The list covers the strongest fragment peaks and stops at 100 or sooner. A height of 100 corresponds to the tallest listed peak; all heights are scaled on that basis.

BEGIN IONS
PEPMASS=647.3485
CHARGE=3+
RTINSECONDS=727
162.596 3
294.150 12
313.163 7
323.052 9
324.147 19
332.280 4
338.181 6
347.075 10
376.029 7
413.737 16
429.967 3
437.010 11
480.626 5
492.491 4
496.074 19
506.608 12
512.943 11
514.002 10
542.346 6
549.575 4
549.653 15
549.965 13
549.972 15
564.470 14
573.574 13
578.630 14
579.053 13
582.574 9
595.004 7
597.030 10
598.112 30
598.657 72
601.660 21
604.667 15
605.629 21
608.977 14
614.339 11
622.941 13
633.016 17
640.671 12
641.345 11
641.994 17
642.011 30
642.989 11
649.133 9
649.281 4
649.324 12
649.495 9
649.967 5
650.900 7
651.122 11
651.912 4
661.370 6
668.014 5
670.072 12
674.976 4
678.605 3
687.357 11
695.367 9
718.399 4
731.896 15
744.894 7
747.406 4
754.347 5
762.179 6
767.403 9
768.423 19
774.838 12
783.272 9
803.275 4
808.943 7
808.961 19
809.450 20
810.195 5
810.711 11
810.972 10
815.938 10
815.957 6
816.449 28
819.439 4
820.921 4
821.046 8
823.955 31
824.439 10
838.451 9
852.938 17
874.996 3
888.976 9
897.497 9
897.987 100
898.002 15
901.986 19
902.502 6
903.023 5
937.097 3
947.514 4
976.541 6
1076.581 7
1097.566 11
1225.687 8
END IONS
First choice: HWVKKGEQQNRAALFQ - 0.90
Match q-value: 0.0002
Peak identities: 294.15 -> y2, 324.15 -> b2, 601.66 -> y15^3, 641.35 -> precursor-H2O^3, 687.36 -> b11-H2O^2, 695.37 -> y12^2, 731.90 -> b12^2, 767.40 -> b13^2, 808.94 -> y14^2, 819.44 -> y7, 823.96 -> b14^2, 888.98 -> b15-NH3^2, 897.50 -> b15^2, 898.00 -> b15^2+i, 901.99 -> y15^2, 947.51 -> y8

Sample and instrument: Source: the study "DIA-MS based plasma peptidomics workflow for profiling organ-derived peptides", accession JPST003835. The sample analysed here came from Mus musculus. The study builds a DIA-MS peptidomics workflow for mouse plasma, using organ-derived peptides to make empirical spectral libraries. Peptide extracts from plasma and eleven organs were acquired by DDA and DIA, used to build libraries, and then applied to plasma DIA data. The peptides were analyzed without enzymatic digestion. MS used: timsTOF HT.